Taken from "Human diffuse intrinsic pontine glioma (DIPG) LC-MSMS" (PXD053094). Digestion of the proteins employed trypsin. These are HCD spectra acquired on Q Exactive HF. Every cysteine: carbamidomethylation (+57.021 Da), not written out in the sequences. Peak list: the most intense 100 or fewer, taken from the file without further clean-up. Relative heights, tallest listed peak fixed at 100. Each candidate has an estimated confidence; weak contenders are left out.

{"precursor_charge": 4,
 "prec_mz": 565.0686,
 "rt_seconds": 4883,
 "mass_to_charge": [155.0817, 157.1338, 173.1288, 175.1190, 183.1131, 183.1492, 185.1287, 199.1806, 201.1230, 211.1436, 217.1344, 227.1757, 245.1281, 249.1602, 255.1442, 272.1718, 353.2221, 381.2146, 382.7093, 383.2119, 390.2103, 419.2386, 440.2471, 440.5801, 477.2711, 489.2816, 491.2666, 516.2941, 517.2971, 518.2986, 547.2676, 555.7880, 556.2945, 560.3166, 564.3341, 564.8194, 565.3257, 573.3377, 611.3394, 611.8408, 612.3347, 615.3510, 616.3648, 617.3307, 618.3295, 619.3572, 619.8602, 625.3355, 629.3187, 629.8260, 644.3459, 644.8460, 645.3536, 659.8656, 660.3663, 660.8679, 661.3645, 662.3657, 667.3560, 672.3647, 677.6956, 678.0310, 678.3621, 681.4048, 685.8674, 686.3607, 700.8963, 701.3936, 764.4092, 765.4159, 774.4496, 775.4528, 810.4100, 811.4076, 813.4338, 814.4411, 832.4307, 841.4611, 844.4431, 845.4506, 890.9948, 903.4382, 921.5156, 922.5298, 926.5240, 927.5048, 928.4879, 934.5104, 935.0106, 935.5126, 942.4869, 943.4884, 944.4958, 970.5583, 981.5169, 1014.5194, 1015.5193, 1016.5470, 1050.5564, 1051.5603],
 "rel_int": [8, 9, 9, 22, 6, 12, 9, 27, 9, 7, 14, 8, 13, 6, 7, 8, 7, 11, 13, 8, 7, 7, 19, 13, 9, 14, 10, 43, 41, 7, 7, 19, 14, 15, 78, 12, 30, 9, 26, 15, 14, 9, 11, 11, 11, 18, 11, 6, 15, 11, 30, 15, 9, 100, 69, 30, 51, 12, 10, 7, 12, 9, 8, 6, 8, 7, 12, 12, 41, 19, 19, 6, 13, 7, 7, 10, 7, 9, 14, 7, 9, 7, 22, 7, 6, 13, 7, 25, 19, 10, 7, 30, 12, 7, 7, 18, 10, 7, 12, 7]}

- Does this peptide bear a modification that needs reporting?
  No.

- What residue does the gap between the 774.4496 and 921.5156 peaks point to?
  The gap comes to 147.0660. The residue that fits is phenylalanine (F), residue mass 147.0684.

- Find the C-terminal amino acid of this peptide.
  Arginine, i.e. R.

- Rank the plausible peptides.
  LLYSVQRPLHEFITAVQSR
Certainty: confident

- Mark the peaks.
  y1 = 175.1190 | y3 = 390.2103 | y4 = 489.2816 | y5 = 560.3166 | y7 = 774.4496 | y8 = 921.5156 | y9 = 1050.5564 | y14^2+ = 841.4611 | y15^2+ = 890.9948 | y17^3+ = 677.6956 | b2 = 227.1757 | b4 = 477.2711 | y2-NH3 = 245.1281 | b11-H2O^2+ = 659.8656 | a2 = 199.1806 | b11-H2O^2+ isotope = 660.3663 | b11-H2O^2+ 2nd isotope = 660.8679 | y17^3+ isotope = 678.0310 | y17^3+ 2nd isotope = 678.3621 | y7 isotope = 775.4528 | y9 isotope = 1051.5603